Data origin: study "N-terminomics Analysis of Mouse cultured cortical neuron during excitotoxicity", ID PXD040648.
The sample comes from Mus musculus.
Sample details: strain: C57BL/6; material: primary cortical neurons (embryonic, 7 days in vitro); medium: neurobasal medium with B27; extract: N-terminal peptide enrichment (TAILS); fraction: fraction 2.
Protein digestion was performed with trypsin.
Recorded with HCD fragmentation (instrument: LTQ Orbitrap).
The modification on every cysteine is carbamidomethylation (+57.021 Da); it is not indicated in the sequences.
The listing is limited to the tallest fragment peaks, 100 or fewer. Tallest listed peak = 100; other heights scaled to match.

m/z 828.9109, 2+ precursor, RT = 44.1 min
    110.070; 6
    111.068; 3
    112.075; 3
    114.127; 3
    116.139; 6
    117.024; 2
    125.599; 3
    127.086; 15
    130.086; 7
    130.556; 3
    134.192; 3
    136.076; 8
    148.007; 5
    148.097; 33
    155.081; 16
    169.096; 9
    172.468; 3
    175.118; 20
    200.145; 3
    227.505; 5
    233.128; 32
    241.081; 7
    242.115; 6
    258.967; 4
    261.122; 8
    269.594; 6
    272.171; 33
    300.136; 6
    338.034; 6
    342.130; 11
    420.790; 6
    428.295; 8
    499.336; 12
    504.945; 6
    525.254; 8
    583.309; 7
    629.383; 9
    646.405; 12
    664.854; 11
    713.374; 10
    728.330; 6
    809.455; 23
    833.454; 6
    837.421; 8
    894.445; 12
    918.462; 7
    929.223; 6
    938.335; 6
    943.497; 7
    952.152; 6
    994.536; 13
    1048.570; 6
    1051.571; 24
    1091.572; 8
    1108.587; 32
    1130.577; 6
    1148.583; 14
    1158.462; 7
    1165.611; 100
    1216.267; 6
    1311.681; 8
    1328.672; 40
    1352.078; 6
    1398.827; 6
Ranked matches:
1. SSGPYGGGGQYFAK(+28.03)PR | 90%
Elemental formula: C75H109N21O22; Mass error: +1.0 ppm; Matched intensity: 64%; Protein: Heterogeneous nuclear ribonucleoprotein A1 (Hnrnpa1, P49312); Protein's organism: Mus musculus; Order not fixed by the main ion series: S1-G3, G9-Q10
Peak annotations: {"int(GP-CO)": 127.086, "immonium Y": 136.076, "int(GP)": 155.081, "y1": 175.118, "int(PY-CO)": 233.128, "int(SGP)": 242.115, "int(PY)": 261.122, "y2": 272.171, "y3": 428.295, "y4": 499.336, "y11++": 583.309, "y5-NH3": 629.383, "y5": 646.405, "y12++": 664.854, "y13++": 713.374, "y6": 809.455, "y8": 994.536, "y9": 1051.571, "y10-NH3": 1091.572, "y10": 1108.587, "y11-NH3": 1148.583, "y11": 1165.611, "y12": 1328.672}